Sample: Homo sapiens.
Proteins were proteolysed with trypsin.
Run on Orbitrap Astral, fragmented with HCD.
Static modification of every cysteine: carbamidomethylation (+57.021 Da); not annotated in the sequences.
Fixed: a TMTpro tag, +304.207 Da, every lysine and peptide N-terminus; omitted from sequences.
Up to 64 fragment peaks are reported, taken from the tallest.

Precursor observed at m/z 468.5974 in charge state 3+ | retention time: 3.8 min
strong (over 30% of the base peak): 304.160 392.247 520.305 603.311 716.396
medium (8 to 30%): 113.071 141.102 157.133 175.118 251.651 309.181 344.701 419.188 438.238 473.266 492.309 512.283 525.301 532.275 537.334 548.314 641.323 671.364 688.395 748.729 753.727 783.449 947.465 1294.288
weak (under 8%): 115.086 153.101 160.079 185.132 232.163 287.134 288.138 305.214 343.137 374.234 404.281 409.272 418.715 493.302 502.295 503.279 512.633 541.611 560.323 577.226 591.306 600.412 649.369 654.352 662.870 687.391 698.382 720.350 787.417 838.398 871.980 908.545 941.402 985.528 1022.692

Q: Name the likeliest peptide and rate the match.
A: SQPALALDER - firm, 99%

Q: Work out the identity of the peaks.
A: [(175.118, "y1"), (304.160, "y2"), (419.188, "y3"), (532.275, "y4"), (603.311, "y5"), (716.396, "y6"), (787.417, "y7"), (392.247, "b1"), (520.305, "b2"), (688.395, "b4"), (287.134, "y2-NH3"), (698.382, "y6-H2O"), (502.295, "b2-H2O"), (503.279, "b2-NH3"), (671.364, "b4-NH3"), (492.309, "a2"), (305.214, "tag ion")]